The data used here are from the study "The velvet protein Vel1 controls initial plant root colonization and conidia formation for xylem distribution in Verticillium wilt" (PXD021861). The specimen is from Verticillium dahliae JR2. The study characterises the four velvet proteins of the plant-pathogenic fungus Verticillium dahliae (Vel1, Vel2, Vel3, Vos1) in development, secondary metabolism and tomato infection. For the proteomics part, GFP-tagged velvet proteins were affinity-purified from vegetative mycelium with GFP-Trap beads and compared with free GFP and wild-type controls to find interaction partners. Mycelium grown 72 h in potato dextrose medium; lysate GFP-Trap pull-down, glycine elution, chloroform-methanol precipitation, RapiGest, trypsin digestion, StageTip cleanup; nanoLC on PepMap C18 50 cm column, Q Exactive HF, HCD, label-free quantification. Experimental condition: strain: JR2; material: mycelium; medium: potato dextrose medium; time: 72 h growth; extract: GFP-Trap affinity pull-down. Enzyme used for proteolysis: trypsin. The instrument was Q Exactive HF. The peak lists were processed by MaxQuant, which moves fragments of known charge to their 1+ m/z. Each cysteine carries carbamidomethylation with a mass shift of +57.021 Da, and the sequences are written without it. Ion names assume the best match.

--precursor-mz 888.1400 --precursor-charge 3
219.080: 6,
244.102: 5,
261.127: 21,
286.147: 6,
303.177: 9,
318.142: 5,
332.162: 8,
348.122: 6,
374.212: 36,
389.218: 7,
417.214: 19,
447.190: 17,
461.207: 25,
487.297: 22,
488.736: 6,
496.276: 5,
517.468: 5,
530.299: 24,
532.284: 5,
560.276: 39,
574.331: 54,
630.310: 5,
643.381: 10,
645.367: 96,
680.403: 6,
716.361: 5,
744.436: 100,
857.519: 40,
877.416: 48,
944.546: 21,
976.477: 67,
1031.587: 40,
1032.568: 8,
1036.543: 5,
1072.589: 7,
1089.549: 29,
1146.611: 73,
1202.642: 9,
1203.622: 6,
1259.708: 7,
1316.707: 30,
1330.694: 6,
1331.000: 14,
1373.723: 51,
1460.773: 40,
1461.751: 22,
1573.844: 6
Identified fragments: 219.080: internal M[+15.9949]A, 261.127: b2, 286.147: y2-NH3, 303.177: y2, 318.142: internal PYG, 332.162: b3, 348.122: internal M[+15.9949]AE, 374.212: y3, 417.214: internal VPYG, 447.190: internal M[+15.9949]AEV, 461.207: b4, 487.297: y4, 496.276: b5-CH4SO, 530.299: internal PYGVL, 560.276: b5, 574.331: y5, 643.381: internal PYGVLL, 645.367: y6, 744.436: y7, 857.519: y8, 877.416: b8, 944.546: y9, 976.477: b9, 1031.587: y10, 1089.549: b10, 1146.611: y11, 1202.642: b11, 1259.708: y12, 1316.707: y13, 1373.723: y14, 1460.773: y15, 1573.844: y16
Sequences that fit:
#1 LM[+15.9949]AEVPYGVLLSGGLDSSLVASIAQR, 0.99
PTMs: oxidation on M2
Calculated mass: 2661.4048 Da
Explained intensity: 90%
Bonds covered: 21 of 25
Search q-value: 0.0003
From protein: asparagine synthase (glutamine-hydrolyzing) (BJF96_g2587, A0A2J8E0F2)
Location: 225-250
Taxon: Verticillium dahliae